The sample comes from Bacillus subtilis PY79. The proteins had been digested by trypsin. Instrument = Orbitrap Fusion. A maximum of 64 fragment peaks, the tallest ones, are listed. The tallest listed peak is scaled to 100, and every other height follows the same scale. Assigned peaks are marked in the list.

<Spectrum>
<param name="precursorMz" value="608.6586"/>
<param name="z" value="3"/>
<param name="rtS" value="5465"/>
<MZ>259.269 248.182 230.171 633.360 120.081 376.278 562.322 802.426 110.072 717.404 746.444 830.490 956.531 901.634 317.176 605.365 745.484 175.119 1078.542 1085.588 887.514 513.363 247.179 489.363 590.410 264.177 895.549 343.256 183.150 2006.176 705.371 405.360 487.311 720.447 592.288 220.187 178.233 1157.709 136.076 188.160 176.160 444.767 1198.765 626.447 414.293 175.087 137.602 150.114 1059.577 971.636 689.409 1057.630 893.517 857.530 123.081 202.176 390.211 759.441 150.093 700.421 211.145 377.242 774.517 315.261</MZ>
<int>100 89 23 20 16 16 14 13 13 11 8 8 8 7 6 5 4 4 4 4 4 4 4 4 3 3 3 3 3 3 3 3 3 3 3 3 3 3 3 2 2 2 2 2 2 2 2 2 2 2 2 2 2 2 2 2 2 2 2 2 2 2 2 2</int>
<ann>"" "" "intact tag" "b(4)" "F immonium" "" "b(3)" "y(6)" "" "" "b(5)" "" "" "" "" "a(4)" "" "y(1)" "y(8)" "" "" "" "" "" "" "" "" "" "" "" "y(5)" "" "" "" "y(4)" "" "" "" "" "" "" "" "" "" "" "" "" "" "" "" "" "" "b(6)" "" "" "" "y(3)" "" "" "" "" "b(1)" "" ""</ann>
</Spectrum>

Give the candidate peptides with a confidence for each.
[TMT6plex]-FANAIFEPLW[Oxidation]TNR
Match confidence: 90%

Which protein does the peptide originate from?
Glucose-6-phosphate 1-dehydrogenase (zwf, P54547), residues 194 to 206.